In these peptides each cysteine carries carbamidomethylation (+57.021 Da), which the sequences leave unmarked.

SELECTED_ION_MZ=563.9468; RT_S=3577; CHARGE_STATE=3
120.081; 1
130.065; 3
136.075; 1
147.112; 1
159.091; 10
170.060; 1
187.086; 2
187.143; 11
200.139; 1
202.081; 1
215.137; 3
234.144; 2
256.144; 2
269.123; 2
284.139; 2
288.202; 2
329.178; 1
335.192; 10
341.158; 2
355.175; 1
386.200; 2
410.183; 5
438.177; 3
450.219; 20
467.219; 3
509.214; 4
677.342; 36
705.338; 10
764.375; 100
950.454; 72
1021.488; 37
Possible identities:
1) TINGPWAWSNIDTSK	secure, 99%
Molecular formula: C76H112N20O24
Calculated mass: 1688.8158 Da
Error: +1.6 ppm
Matched intensity: 90%
Bonds covered: 11 of 14
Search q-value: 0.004
Protein match: Maltose/maltodextrin-binding periplasmic protein (malE, P0AEX9)
Protein positions: 251-265
Organism: Escherichia coli
Precursor neutral mass: 1688.819 Da
Residues whose order the peaks leave open: T1-I2, P5-W6, N10-I11
Peaks accounted for: 764.375 y(7); 950.454 y(8); 1021.488 y(9); 677.342 y(6); 450.219 y(4); 187.143 a(2); 159.091 imm W; 335.192 y(3); 467.219 y(8)-NH3 2+; 215.137 b(2); 234.144 y(2); 269.123 internal NGP; 284.139 internal PW; 341.158 internal GPW; 386.200 b(4); 256.144 internal PW-CO; 355.175 internal PWA; 147.112 y(1); 202.081 internal SN; 329.178 b(3)

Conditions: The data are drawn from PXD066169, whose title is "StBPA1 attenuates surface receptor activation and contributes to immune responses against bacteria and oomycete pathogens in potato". The sample analysed here came from Solanum tuberosum. Recorded for this sample: material: recombinant protein (GST-StBPA) in vitro kinase reaction; treatment: MBP-StBAK1 kinase domain. The digest was prepared with trypsin. Instrument | Q Exactive.